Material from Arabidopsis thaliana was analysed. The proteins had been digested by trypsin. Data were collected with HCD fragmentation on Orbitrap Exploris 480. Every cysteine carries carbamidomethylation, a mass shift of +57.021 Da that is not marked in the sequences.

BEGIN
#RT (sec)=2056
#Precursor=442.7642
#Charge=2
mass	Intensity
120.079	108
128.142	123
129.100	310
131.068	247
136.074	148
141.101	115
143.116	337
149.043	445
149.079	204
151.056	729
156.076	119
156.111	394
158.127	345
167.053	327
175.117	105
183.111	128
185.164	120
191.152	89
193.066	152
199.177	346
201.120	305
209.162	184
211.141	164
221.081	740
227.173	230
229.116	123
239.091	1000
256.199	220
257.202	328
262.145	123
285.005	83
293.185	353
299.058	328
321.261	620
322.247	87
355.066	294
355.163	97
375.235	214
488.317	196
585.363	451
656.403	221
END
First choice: EVAPLISR (50%); alternatively EVAPLLSR (50%)
Observed mass: 883.514 Da
Identified fragments, taking the likeliest candidate: y5 at 585.363 | y5(2+) at 293.185 | a2 at 201.120 | y6 at 656.403 | y3 at 375.235 | y4 at 488.317 | y2 at 262.145 | b2 at 229.116 | y1 at 175.117